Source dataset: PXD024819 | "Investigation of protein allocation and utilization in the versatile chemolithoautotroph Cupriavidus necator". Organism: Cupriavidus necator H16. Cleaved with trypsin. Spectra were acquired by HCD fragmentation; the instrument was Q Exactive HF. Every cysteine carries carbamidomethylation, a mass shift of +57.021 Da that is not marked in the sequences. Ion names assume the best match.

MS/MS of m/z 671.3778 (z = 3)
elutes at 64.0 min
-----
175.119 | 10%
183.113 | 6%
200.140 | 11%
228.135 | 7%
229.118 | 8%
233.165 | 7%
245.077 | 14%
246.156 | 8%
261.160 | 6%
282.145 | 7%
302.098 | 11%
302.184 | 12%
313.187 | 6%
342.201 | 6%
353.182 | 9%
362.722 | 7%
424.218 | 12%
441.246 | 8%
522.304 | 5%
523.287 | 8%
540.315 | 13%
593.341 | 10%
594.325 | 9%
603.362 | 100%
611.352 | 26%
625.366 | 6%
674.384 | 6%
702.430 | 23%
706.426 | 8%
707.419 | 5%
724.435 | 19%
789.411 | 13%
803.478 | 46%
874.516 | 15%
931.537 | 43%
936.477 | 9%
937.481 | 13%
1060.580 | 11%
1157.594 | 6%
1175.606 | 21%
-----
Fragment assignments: 175.12 [y_1], 246.16 [y_2], 603.36 [y_5], 302.18 [y_5++], 702.43 [y_6], 803.48 [y_7], 874.52 [y_8], 931.54 [y_9], 1060.58 [y_10], 1175.61 [y_11], 228.14 [b_2], 441.25 [b_5], 540.32 [b_6], 611.35 [b_7], 724.44 [b_8], 1157.59 [y_11-H2O], 282.15 [b_3-NH3], 353.18 [b_4-NH3], 424.22 [b_5-NH3], 522.30 [b_6-H2O], 523.29 [b_6-NH3], 593.34 [b_7-H2O], 594.33 [b_7-NH3], 706.43 [b_8-H2O], 200.14 [a_2], 229.12 [int. LD], 233.17 [int. FI-CO], 245.08 [int. DE], 261.16 [int. FI], 302.10 [int. DEG], 313.19 [int. VAAA], 342.20 [int. LLD]
Sequences that fit:
1. QVAAAVALLDEGATVPFIAR | 99%
Modified residues: none
Monoisotopic mass: 2011.1102 Da
Precursor mass error: +0.7 ppm
Backbone bonds with an ion: 14 of 19
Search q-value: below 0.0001
From protein: Transcriptional accessory protein (tex, Q0KBQ7)
Residues: 26-45
Protein's organism: Cupriavidus necator
Order not fixed by the main ion series: Q1-V2, P16-I18